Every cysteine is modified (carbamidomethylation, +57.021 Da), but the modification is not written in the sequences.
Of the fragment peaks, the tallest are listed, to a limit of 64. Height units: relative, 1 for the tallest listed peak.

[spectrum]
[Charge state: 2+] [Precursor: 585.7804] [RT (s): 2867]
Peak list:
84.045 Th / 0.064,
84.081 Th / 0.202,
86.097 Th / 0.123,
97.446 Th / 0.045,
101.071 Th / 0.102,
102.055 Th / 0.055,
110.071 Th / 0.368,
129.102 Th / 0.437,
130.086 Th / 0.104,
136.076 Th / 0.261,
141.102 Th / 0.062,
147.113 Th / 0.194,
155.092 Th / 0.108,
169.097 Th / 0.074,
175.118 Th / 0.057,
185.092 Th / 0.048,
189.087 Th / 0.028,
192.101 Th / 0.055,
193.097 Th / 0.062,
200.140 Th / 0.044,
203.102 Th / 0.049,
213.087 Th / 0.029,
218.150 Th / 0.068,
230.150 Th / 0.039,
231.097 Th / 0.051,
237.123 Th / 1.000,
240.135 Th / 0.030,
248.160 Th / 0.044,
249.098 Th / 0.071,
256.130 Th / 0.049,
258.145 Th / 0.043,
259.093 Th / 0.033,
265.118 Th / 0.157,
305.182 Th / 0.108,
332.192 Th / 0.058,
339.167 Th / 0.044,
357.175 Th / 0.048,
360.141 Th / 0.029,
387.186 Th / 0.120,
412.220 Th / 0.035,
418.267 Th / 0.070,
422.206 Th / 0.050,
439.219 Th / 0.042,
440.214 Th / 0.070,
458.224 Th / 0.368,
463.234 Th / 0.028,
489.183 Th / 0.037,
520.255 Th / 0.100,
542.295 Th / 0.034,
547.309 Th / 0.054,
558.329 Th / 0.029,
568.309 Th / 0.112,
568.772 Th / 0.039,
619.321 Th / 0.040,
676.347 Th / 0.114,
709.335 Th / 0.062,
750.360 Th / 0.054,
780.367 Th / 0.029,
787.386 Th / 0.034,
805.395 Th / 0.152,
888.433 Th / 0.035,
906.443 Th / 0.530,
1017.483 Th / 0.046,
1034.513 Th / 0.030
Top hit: TYTEEELSAK
Certainty: 99%
Precursor error: +0.9 ppm
Backbone bonds with an ion: 8 of 9
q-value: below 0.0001
Protein match: [F-actin]-monooxygenase MICAL3 (Mical3, Q8CJ19)
Protein positions: 1809-1818
Organism: Mus musculus
Neutral mass: 1169.546 Da
Residues whose order the peaks leave open: T1-Y2
Peak annotations:
imm E-H2O 84.045
imm K-NH3 84.081
imm L/I 86.097
imm E 102.055
y1-H2O 129.102
y1-NH3 130.086
imm Y 136.076
y1 147.113
y2-H2O 200.140
int TE-CO 203.102
int TE-H2O 213.087
y2 218.150
int TE 231.097
a2 237.123
int EE 259.093
b2 265.118
y3 305.182
int TEE 360.141
y4 418.267
int TEEE 489.183
y5 547.309
y6 676.347
y7-H2O 787.386
y7 805.395
y8-H2O 888.433
y8 906.443

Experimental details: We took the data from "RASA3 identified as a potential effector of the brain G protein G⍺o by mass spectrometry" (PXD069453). The sample was prepared from Mus musculus. Recorded for this sample: material: whole brain lysate immunoprecipitate; treatment: anti-Gαo IP, GTPγS; dose: 100 µM nucleotide; extract: gel plug in-gel tryptic digest. The protease here was trypsin. These are HCD spectra acquired on Q Exactive Plus.